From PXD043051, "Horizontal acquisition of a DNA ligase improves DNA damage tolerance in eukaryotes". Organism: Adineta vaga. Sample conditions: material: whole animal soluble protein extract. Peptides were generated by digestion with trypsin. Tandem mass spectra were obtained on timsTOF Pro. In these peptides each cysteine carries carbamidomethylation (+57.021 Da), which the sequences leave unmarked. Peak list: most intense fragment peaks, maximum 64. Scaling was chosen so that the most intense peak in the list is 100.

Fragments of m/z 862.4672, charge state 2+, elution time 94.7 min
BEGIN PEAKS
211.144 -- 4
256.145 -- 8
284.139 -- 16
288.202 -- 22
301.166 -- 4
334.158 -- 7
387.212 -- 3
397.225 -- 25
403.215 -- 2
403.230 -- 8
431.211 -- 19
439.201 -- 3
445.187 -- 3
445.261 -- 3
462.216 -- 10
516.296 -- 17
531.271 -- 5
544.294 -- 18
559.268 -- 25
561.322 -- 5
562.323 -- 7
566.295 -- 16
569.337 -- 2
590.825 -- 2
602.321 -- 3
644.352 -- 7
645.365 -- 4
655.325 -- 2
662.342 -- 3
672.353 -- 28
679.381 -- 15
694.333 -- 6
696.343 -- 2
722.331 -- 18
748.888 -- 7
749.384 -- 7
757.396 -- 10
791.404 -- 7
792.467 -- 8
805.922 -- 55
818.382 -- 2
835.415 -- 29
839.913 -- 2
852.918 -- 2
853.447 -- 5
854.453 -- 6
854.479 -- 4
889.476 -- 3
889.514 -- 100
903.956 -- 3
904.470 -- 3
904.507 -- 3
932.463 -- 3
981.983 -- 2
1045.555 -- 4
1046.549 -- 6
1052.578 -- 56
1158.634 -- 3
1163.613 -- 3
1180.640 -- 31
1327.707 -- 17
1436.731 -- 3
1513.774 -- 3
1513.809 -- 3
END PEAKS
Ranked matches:
1. IPWFQYPILYDIR | 99%
Modified residues: none
Chemical formula: C87H122N18O19
Backbone bonds with an ion: 11 of 12
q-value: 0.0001
Precursor neutral mass: 1722.920 Da
Stretches of unproven order: I12-R13
Annotated peaks:
y7 889.514
y8 1052.578
y12(2+) 805.922
y9 1180.640
b6 835.415
b5 672.353
internal-PWFQ 559.268
b3 397.225
y2 288.202
internal-PWF 431.211
b4 544.294
internal-PWFQY 722.331
y10 1327.707
a4 516.296
internal-PW 284.139
y4 566.295
y5 679.381
internal-WFQ 462.216
y11(2+) 757.396
y6 792.467
y3 403.230
internal-PW-CO 256.145
y11-NH3(2+) iso1 749.384
a5 644.352
internal-WF 334.158
y11-NH3(2+) 748.888
b8 1045.555
b2 211.144
y9-NH3 1163.613
b7 932.463
b11 1436.731
internal-FQY 439.201
y11 1513.774
b9 1158.634
internal-PILYD 602.321
y7(2+) 445.261
a7 904.470
y9(2+) 590.825
b6-NH3 818.382
b5-NH3 655.325